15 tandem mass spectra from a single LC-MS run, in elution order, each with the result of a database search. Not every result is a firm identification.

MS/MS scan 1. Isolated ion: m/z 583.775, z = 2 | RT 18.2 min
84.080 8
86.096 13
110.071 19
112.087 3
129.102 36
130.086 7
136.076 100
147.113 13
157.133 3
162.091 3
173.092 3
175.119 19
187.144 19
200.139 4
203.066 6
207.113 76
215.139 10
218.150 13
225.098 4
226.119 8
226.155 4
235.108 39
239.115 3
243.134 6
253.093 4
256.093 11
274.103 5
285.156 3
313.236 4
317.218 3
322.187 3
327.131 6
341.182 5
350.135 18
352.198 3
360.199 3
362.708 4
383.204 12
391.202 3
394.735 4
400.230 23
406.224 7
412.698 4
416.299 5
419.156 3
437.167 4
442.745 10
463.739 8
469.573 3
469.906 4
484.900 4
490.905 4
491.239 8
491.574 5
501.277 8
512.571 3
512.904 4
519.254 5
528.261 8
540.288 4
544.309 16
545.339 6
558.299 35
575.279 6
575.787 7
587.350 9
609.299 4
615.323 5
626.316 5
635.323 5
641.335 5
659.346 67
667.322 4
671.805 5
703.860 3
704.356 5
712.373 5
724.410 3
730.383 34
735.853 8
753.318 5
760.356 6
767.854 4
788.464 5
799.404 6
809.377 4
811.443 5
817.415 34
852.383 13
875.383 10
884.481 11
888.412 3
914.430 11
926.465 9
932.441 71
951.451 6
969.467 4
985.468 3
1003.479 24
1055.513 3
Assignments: 112.087 Imm-R-NH3, 136.076 Imm-Y, 173.092 int. AT, 175.119 y1, 203.066 int. DS, 207.113 a2, 226.119 int. PQ, 235.108 b2, 256.093 int. ADS-H2O, 274.103 int. ADS, 350.135 b3, 383.204 y3-NH3, 400.230 y3, 419.156 b4-H2O, 437.167 b4, 501.277 y4, 540.288 y5-H2O, 558.299 y5, 641.335 y6-H2O, 659.346 y6, 712.373 y7-H2O, 730.383 y7, 799.404 y8-H2O, 817.415 y8, 914.430 y9-H2O, 932.441 y9, 985.468 y10-H2O, 1003.479 y10
Rank 1: YADSATGTPQR, very high, 99%
Chemical formula: C48H75N15O19 | Bond coverage: 9 of 10

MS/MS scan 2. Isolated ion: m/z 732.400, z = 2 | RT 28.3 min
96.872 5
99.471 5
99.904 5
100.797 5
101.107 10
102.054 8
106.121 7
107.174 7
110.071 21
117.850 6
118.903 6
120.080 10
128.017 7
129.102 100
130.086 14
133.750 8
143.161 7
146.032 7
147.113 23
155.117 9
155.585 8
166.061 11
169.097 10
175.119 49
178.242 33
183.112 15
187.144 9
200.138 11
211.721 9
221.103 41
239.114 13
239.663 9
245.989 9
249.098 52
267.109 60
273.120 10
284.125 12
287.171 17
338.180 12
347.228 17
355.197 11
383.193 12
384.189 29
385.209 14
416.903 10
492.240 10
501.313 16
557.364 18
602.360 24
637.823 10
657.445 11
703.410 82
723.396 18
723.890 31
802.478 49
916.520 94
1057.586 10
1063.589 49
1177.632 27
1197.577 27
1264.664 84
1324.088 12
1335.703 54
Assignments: 101.107 a1, 120.080 Imm-F, 175.119 y1, 183.112 b2-NH3, 200.138 b2, 273.120 int. ASN, 287.171 b3, 384.189 b4-NH3, 501.313 y5, 602.360 y6, 703.410 y7, 723.396 prec-H2O^2, 723.890 prec-NH3^2, 802.478 y8, 916.520 y9, 1063.589 y10, 1177.632 y11, 1264.664 y12, 1335.703 y13
Rank 1: KASNFNVTTGGVIR, very high, 99%
Chemical formula: C63H106N20O20 | Bond coverage: 10 of 13

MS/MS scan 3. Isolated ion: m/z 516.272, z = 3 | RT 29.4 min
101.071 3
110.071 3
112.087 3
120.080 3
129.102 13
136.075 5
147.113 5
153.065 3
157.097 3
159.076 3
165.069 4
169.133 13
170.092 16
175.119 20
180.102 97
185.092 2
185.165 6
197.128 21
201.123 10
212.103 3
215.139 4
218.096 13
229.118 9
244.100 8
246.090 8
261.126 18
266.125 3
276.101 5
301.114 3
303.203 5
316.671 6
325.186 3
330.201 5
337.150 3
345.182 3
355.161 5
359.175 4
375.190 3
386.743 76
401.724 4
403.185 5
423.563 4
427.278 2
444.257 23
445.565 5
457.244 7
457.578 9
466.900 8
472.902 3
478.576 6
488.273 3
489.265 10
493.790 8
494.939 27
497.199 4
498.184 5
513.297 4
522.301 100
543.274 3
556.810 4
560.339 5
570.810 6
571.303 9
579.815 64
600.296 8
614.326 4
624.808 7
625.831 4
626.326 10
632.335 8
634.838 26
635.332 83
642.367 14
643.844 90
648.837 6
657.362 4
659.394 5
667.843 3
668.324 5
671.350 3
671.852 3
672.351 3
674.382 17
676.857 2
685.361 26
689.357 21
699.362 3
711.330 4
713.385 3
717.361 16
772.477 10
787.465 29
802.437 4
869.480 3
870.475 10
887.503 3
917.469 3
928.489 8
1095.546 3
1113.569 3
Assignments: 101.071 Imm-Q, 112.087 Imm-R-NH3, 129.102 int. GV-CO, 157.097 int. GV, 175.119 y1, 197.128 b2-CH4SO, 201.123 int. IS, 229.118 int. DI, 261.126 b2, 276.101 int. M(ox)Q, 301.114 int. QN(deam)G, 325.186 b3-CH4SO, 330.201 y5^2, 386.743 y6^2, 427.278 y3-NH3, 444.257 y7^2, 478.576 y12^3, 493.790 y8^2, 494.939 prec-CH4SO^3, 513.297 y9-H2O^2, 522.301 y9^2, 570.810 y10-H2O^2, 571.303 y10-NH3^2, 579.815 y10^2, 634.838 y11-H2O^2, 635.332 y11-NH3^2, 642.367 y5-NH3, 643.844 y11^2, 659.394 y5, 685.361 y12-CH4SO^2, 711.330 b7-CH4SO, 717.361 y12^2, 772.477 y6, 870.475 y7-NH3, 887.503 y7
Rank 1: LM(ox)QN(deam)GVDISQIRR, very high, 99%
Chemical formula: C63H111N21O22S | Bond coverage: 9 of 12

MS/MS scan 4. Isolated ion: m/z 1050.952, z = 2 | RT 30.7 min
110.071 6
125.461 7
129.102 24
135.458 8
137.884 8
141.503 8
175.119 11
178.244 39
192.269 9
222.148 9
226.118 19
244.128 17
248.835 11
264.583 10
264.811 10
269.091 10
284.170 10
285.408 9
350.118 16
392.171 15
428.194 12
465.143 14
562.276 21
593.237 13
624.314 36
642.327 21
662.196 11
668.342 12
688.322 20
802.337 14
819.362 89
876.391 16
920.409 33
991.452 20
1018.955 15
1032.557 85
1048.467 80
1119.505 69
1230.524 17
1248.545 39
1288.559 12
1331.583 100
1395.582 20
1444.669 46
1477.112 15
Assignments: 175.119 y1, 244.128 int. DK, 350.118 b2, 392.171 y3, 428.194 int. PC(cam)GL, 465.143 b3, 562.276 y5, 593.237 b4, 802.337 y7-NH3, 819.362 y7, 876.391 y16^2, 920.409 y8, 991.452 y9, 1018.955 prec-CH4SO^2, 1048.467 y10, 1119.505 y11, 1230.524 y12-H2O, 1248.545 y12, 1331.583 y13-CH4SO, 1395.582 y13, 1444.669 y14-CH4SO
Rank 1: MW(diox)DKLM(ox)EAGATPC(cam)GLGC(cam)R, low, 55%; alternatively M(diox)WDKLM(ox)EAGATPC(cam)GLGC(cam)R, very low, 35%
From protein: Aminomethyltransferase (gcvT, A0A246ET92)

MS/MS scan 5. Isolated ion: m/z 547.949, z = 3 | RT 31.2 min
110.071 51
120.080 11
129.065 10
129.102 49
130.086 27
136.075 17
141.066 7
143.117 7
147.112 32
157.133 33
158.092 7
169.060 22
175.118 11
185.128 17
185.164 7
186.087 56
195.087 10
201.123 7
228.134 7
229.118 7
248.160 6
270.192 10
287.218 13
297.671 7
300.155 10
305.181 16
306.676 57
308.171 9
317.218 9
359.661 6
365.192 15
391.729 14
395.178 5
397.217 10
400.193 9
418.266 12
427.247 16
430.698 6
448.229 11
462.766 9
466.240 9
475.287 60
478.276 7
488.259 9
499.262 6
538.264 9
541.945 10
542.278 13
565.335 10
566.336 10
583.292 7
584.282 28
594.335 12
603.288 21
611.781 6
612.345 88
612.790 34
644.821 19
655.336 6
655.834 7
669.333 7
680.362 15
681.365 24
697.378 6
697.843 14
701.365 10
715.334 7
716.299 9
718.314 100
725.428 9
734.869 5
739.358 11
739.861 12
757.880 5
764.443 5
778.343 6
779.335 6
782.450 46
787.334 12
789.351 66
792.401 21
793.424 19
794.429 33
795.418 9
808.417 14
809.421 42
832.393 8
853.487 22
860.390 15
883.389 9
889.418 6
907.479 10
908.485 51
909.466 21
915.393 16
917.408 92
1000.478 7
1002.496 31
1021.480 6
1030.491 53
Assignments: 110.071 Imm-H, 129.065 int. AG, 129.102 y1-H2O, 130.086 y1-NH3, 147.112 y1, 195.087 int. HG, 201.123 y4-NH3^2, 228.134 int. GLG, 248.160 y2, 270.192 b2, 297.671 y6-H2O^2, 305.181 y3, 306.676 y6^2, 308.171 int. GIH, 359.661 b5^2, 365.192 int. GIHG, 391.729 y8^2, 395.178 b6^2, 418.266 y4, 427.247 y9^2, 430.698 b7^2, 462.766 y10^2, 475.287 y5, 488.259 b3, 541.945 prec-H2O^3, 542.278 prec-NH3^3, 584.282 b10^2, 594.335 y6-H2O, 603.288 b4, 612.345 y6, 612.790 b11^2, 669.333 b12^2, 697.843 b13^2, 718.314 b5, 725.428 y7, 739.358 b14-H2O^2, 739.861 b14-H2O^2+i, 764.443 y8-H2O, 782.450 y8, 789.351 b6, 832.393 a7, 853.487 y9, 860.390 b7, 889.418 a8, 917.408 b8, 1002.496 a9, 1030.491 b9
Rank 1: RLW(diox)DDAAGIHGLGTK, high, 90%
Chemical formula: C71H112N22O23 | Bond coverage: 13 of 14

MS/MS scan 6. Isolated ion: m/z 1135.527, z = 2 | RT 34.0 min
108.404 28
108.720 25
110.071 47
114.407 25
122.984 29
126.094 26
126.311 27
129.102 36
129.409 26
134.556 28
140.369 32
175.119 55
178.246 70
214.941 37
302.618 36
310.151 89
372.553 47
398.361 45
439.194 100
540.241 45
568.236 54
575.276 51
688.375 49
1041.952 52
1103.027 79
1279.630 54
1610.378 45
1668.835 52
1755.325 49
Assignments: 110.071 Imm-H, 129.102 y1-H2O, 310.151 b3, 439.194 b4, 540.241 a5, 568.236 b5, 575.276 y5, 688.375 y6, 1103.027 prec-CH4SO^2, 1279.630 y11
Rank 1: ATHEEM(ox)FKFIESDLNNAEK via the M+1 peak, high, 90%
Chemical formula: C98H149N25O35S | Bond coverage: 6 of 18

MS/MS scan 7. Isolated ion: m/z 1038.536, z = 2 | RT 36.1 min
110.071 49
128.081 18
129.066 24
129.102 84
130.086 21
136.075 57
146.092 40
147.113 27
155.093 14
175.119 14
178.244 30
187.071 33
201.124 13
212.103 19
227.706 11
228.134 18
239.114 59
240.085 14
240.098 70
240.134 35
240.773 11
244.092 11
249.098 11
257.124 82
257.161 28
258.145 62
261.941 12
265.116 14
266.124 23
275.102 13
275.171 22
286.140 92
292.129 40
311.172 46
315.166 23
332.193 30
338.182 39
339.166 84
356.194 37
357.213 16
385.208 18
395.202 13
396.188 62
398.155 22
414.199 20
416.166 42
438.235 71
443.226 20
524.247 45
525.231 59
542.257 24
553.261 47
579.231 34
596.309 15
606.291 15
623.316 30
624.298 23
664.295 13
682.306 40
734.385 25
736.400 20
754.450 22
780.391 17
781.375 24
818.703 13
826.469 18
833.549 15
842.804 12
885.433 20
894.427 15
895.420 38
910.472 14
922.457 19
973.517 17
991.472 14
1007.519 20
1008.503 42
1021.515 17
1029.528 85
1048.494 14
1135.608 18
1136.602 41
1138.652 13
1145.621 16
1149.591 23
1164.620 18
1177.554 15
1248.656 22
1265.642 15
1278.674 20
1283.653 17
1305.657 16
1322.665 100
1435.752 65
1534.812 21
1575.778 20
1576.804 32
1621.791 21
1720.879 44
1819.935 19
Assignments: 129.102 y1-H2O, 130.086 y1-NH3, 136.075 Imm-Y, 147.113 y1, 187.071 int. GE, 228.134 int. QV, 239.114 b2-H2O, 240.098 b2-NH3, 257.124 b2, 257.161 y2-H2O, 258.145 y2-NH3, 275.171 y2, 286.140 int. VGE, 292.129 int. YQ, 315.166 int. GEK, 338.182 b3-H2O, 339.166 b3-NH3, 356.194 b3, 385.208 int. VGEV, 395.202 b4-H2O, 396.188 b4-NH3, 414.199 int. QVGE, 438.235 y3, 524.247 b5-H2O, 525.231 b5-NH3, 542.257 b5, 553.261 y4, 623.316 b6-H2O, 624.298 b6-NH3, 664.295 y5-H2O, 682.306 y5, 736.400 b7-H2O, 781.375 y6, 895.420 y7, 910.472 y16^2, 922.457 b9-H2O, 991.472 y8-NH3, 1008.503 y8, 1029.528 prec-H2O^2, 1136.602 y9, 1164.620 b11-NH3, 1265.642 y10, 1278.674 b12-NH3, 1322.665 y11, 1435.752 y12, 1534.812 y13, 1621.791 b15-NH3, 1720.879 y15, 1819.935 y16
Rank 1: QQVGEVLGEKINVQ(deam)DYQK, high, 95%
Chemical formula: C90H146N24O32 | Bond coverage: 15 of 17

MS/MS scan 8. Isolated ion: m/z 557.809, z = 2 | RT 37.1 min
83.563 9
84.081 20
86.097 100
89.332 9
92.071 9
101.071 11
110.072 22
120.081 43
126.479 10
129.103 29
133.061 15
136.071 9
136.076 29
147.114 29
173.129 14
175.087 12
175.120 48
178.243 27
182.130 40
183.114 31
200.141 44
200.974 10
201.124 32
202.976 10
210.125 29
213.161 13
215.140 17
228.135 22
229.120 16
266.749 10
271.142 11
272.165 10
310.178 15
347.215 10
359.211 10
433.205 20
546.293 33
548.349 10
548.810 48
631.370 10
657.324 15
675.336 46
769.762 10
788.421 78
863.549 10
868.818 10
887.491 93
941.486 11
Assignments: 86.097 Imm-L/I, 101.071 a1, 175.120 y1, 200.141 a2, 210.125 b2-H2O, 213.161 int. VL, 228.135 b2, 310.178 b3-NH3, 433.205 y3, 546.293 y4, 548.810 prec-H2O^2, 657.324 y5-H2O, 675.336 y5, 788.421 y6, 887.491 y7
Rank 1: QVVLEIE(me)DR, moderate, 70%; alternatively QVVLEIED(me)R, very low, 15%

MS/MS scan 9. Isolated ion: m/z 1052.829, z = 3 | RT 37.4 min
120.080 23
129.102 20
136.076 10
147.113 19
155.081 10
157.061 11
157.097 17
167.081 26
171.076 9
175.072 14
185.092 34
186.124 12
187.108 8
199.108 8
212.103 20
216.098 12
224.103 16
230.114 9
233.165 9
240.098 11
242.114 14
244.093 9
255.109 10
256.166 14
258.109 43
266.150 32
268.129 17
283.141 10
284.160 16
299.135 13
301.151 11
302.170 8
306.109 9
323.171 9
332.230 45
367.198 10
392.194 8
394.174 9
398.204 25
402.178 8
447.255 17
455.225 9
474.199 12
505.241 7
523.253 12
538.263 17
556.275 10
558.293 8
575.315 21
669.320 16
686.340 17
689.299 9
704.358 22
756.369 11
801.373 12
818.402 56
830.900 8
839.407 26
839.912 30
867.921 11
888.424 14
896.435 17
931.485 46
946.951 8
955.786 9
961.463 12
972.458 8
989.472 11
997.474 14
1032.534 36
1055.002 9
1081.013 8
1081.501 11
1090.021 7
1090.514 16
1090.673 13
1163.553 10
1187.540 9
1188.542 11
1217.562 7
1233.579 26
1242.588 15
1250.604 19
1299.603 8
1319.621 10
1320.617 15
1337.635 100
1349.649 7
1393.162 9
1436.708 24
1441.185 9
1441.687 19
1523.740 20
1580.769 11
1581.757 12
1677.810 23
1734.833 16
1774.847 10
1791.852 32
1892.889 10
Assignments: 120.080 Imm-F, 129.102 y1-H2O, 147.113 y1, 157.061 b2-H2O, 175.072 b2, 258.109 b3-H2O, 523.253 y9-NH3^2, 997.474 y19^2, 1081.013 y21-H2O^2, 1081.501 y21-NH3^2, 1090.021 y21^2, 1090.514 y21^2+i, 1163.553 b12, 1217.562 b13-NH3, 1233.579 y24-H2O^2, 1242.588 y24^2, 1299.603 y25^2, 1349.649 y11-H2O, 1441.185 y28^2, 1441.687 y28^2+i
Rank 1: SSTPSVNGTFANATGGPGSVSW(diox)TLNEQDSKK, very low, 30%

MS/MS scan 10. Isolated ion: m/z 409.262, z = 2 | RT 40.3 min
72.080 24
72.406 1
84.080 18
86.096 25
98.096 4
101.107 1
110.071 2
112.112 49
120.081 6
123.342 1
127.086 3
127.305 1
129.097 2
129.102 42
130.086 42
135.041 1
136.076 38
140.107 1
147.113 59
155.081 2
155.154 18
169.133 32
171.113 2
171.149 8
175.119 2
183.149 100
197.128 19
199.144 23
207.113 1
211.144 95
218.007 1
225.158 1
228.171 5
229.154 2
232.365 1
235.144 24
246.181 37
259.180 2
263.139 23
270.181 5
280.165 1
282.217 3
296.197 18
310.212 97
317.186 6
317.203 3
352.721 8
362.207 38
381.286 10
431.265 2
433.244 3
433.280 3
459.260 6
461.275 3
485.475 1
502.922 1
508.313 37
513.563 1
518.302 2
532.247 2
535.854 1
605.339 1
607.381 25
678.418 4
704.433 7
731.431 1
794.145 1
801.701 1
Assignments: 72.080 Imm-V, 84.080 Imm-K-NH3, 86.096 Imm-L/I, 101.107 Imm-K, 112.112 a1, 129.102 y1-H2O, 130.086 y1-NH3, 136.076 Imm-Y, 140.107 b1, 147.113 y1, 171.113 int. AV, 171.149 int. VV-CO, 183.149 a2, 199.144 int. VV, 211.144 b2, 228.171 y2-H2O, 229.154 y2-NH3, 235.144 int. VY-CO, 246.181 y2, 263.139 int. VY, 270.181 int. AVV, 282.217 a3, 310.212 b3, 362.207 int. VVY, 433.244 int. AVVY, 461.275 int. VVYV, 508.313 y4, 607.381 y5, 678.418 y6
Rank 1: (+26)-LAVVYVK, high, 90%
Bond coverage: 5 of 6

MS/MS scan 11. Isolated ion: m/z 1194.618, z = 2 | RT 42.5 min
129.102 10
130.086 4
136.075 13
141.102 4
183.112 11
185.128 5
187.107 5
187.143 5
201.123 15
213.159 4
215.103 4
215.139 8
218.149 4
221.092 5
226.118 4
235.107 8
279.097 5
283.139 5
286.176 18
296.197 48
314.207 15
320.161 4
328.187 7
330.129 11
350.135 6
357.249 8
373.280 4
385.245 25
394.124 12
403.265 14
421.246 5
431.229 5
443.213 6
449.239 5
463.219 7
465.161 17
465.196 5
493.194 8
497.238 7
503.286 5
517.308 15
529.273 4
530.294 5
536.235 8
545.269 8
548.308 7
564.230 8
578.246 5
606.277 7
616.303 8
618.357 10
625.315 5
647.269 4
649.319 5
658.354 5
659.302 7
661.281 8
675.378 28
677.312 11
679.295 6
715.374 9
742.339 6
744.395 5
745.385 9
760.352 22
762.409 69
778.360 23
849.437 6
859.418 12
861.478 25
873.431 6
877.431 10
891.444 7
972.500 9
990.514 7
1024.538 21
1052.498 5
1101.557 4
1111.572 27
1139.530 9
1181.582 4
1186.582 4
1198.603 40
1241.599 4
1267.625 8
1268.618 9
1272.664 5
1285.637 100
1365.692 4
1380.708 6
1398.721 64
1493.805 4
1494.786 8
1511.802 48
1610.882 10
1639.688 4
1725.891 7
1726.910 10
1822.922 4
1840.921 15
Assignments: 129.102 y1-H2O, 130.086 y1-NH3, 136.075 Imm-Y, 183.112 b2-H2O, 185.128 int. LA, 187.107 int. VS, 187.143 int. TL-CO, 201.123 b2, 213.159 int. VL, 215.103 int. DV, 215.139 int. TL, 218.149 y2, 235.107 int. AY, 279.097 int. YD, 286.176 int. TLA, 296.197 b3-H2O, 314.207 b3, 328.187 int. DVL, 330.129 int. DDV, 350.135 int. AYD, 357.249 a4, 385.245 b4, 394.124 int. YDD, 403.265 y3, 443.213 int. DDVL, 449.239 int. TLAY, 463.219 int. LAYD, 465.161 int. AYDD, 493.194 int. YDDV, 517.308 y4, 530.294 b5-H2O, 548.308 b5, 618.357 y5, 658.354 y6-NH3, 675.378 y6, 744.395 y7-H2O, 745.385 y7-NH3, 760.352 b7-H2O, 762.409 y7, 778.360 b7, 849.437 a8, 859.418 b8-H2O, 861.478 y8, 877.431 b8, 972.500 b9-H2O, 990.514 b9, 1024.538 y9, 1111.572 y10, 1181.582 y11-NH3, 1198.603 y11, 1267.625 y12-H2O, 1268.618 y12-NH3, 1285.637 y12, 1380.708 y13-H2O, 1398.721 y13, 1493.805 y14-H2O, 1494.786 y14-NH3, 1511.802 y14, 1610.882 y15, 1725.891 y16, 1822.922 y17-H2O, 1840.921 y17
Rank 1: VTLAYDDVLLSSSYVSGTNK(cam)AK, high, 90%
Chemical formula: C105H170N26O37 | Bond coverage: 19 of 21

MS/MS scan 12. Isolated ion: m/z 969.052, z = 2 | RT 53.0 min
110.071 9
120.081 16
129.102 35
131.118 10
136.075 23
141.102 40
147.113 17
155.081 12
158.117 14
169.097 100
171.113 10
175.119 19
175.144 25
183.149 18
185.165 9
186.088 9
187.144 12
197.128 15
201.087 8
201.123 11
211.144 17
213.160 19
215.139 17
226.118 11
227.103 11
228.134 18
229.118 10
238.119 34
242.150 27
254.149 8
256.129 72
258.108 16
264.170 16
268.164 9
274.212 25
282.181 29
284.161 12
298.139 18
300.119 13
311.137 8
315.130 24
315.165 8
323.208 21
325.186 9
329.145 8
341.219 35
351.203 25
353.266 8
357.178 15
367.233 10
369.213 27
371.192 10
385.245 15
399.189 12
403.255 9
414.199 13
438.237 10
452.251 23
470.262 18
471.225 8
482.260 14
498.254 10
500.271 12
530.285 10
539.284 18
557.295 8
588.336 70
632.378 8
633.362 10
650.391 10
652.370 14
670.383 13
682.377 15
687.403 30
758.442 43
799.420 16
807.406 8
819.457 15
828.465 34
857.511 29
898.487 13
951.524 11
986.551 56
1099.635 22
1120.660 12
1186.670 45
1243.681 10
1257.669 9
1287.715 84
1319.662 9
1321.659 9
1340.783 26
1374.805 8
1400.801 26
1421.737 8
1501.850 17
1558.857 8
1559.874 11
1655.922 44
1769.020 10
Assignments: no assignments
Rank 1: no peptide assigned

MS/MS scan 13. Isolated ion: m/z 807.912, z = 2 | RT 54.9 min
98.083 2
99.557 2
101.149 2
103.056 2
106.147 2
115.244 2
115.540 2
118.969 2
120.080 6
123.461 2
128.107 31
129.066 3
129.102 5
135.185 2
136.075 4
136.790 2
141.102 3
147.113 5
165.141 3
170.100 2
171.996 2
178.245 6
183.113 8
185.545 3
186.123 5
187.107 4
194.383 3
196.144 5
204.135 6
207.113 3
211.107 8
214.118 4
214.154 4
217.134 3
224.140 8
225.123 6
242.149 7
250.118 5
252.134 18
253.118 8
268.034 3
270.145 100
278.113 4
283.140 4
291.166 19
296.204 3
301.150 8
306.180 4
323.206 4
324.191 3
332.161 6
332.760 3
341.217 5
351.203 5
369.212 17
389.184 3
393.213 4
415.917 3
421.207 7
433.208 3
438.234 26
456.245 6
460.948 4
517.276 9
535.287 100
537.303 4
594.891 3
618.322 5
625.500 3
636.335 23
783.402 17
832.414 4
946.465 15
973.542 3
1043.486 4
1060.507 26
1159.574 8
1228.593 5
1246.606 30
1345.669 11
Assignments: 120.080 Imm-F, 128.107 a1, 129.102 y1-H2O, 136.075 Imm-Y, 147.113 y1, 186.123 y2-H2O, 187.107 y2-NH3, 204.135 y2, 214.118 int. NV, 242.149 a2, 250.118 int. NY-CO, 252.134 b2-H2O, 253.118 b2-NH3, 270.145 b2, 278.113 int. NY, 283.140 int. NVS-H2O, 291.166 y3, 301.150 int. NVS, 332.161 int. PFS, 341.217 a3, 351.203 b3-H2O, 369.212 b3, 389.184 int. PFSG, 421.207 y4-NH3, 433.208 int. TPFS, 438.234 y4, 456.245 b4, 517.276 y5-H2O, 535.287 y5, 537.303 b5-H2O, 618.322 y6-H2O, 636.335 y6, 783.402 y7, 832.414 b7, 946.465 y8, 1043.486 y9-NH3, 1060.507 y9, 1159.574 y10, 1228.593 y11-H2O, 1246.606 y11, 1345.669 y12
Rank 1: (ac)-LNVSVNYFTPFSGK, moderate, 80%

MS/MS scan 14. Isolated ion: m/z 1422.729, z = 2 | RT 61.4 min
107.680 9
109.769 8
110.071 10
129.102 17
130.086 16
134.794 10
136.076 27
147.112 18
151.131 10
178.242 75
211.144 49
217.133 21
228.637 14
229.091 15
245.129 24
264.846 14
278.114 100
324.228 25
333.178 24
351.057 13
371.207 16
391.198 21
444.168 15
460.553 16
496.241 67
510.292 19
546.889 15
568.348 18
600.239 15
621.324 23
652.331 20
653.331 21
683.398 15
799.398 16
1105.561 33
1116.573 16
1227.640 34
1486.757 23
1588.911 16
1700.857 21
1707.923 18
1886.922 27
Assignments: 129.102 y1-H2O, 130.086 y1-NH3, 136.076 Imm-Y, 147.112 y1, 211.144 int. LP, 217.133 int. PF-CO, 245.129 int. PF, 278.114 b2, 324.228 int. PLI, 333.178 y3, 391.198 b3, 496.241 y4, 510.292 int. PLIAD, 568.348 int. PFPLI, 652.331 y6, 799.398 y7, 1105.561 y20^2, 1116.573 b20-H2O^2, 1227.640 y22^2, 1486.757 y13, 1700.857 y15, 1886.922 y17
Rank 1: YNLPFPLIADVDKTLN(deam)ETFGVYGEK, high, 90%
Chemical formula: C133H198N28O41 | Bond coverage: 11 of 24 | From protein: thioredoxin-dependent peroxiredoxin (CTI16_01080, A0A0H5B2L5)

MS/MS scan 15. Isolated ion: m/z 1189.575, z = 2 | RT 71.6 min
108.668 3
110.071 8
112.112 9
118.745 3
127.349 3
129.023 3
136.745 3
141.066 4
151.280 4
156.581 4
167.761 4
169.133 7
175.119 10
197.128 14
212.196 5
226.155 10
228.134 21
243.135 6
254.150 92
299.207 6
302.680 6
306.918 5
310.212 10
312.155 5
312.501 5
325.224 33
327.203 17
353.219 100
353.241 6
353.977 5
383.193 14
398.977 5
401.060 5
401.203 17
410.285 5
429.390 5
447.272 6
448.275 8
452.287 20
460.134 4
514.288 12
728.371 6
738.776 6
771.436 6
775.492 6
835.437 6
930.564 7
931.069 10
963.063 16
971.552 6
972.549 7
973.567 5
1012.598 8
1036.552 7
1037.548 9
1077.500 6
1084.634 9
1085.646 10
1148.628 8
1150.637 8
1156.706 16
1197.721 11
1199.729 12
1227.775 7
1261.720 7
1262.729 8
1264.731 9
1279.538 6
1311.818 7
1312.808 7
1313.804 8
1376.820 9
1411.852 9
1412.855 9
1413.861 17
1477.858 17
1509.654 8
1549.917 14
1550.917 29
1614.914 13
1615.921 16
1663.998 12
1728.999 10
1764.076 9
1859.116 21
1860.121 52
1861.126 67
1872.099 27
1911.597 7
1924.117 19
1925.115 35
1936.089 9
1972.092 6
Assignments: 175.119 y1, 243.135 b2, 312.155 b3-H2O, 383.193 b4-H2O, 401.203 b4, 514.288 b5, 728.371 y6, 1077.500 y9, 1509.654 y13
Rank 1: (ac)-ISSAIIELTESDFSDFTGFTR, low, 40%

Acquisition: Species: Prevotella intermedia ATCC 25611 = DSM 20706. The proteins had been digested by trypsin. MS instrument: Orbitrap Fusion Lumos.